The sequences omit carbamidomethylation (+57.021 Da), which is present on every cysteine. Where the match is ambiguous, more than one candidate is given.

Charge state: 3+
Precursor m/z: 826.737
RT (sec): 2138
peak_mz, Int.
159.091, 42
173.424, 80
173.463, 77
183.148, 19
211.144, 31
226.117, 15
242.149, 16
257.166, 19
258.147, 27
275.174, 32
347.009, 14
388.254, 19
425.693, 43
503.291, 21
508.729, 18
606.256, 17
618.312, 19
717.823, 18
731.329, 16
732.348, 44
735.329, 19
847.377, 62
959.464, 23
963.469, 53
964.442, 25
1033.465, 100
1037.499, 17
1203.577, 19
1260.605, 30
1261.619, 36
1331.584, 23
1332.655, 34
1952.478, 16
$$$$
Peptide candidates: {"DKW(+3.99)GDFPIIAAGGIWDNDDIQK": "80%"}
Annotated peaks:
- 1033.465: y8
- 847.377: y7
- 963.469: b8
- 732.348: y6
- 425.693: b7++
- 159.091: Imm-W
- 1261.619: y11 M+1
- 1332.655: b13
- 275.174: y2
- 211.144: int. PI
- 1260.605: y11
- 258.147: y2-NH3
- 503.291: y4
- 618.312: y5
- 735.329: b6-H2O
- 388.254: y3
- 1203.577: y10
- 508.729: y8-NH3++
- 606.256: b5
- 226.117: b2-H2O

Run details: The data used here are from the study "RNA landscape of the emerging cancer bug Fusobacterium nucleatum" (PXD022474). The material is from Fusobacterium nucleatum subsp. nucleatum ATCC 23726. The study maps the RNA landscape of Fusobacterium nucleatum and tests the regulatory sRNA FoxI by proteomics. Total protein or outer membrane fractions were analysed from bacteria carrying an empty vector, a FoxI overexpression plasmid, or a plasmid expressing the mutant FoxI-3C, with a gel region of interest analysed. Experimental condition: strain: ATCC 23726. Protein digestion was performed with trypsin. Setup: Orbitrap Fusion, HCD.